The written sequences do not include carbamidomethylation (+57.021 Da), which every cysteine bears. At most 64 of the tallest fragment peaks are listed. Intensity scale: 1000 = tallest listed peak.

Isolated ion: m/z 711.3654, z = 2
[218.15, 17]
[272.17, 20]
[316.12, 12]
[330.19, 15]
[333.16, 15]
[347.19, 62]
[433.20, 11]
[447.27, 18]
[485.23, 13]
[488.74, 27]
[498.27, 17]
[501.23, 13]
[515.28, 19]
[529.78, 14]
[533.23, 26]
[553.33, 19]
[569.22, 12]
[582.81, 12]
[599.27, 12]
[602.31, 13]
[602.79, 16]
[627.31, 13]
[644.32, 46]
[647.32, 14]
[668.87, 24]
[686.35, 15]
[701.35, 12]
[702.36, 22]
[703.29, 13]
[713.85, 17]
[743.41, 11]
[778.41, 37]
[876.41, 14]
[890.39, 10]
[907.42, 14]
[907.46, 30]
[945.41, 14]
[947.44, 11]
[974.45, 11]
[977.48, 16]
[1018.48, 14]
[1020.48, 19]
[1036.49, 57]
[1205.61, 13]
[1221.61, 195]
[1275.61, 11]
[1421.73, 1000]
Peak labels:
218.15  y2+
347.19  y3+
778.41  y7+
907.46  y8+
1036.49  y9+
582.81  y10++
1221.61  y11+
515.28  b5+
644.32  b6+
701.35  b7+
488.74  b9++
602.79  b11++
1275.61  b12+
1018.48  y9-H2O+
602.31  y11-H2O++
702.36  precursor-H2O++
1421.73  precursor+
316.12  internal EEG
333.16  internal GFQ
Matches:
- SIGKEEGFQVEAK - 0.99
Elemental formula: C62H100N16O22; Intensity explained: 79%; Bonds covered: 10 of 12; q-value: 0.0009; Species: Flavobacterium johnsoniae; Peptide ends: one end was not made by the enzyme; Order not shown by the fragments: S1-I2, F8-Q9

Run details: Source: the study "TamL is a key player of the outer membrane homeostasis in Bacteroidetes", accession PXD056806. Taxon: Flavobacterium johnsoniae. Sample details: medium: CYE medium. Enzyme used for proteolysis: trypsin. Data were collected on timsTOF Pro.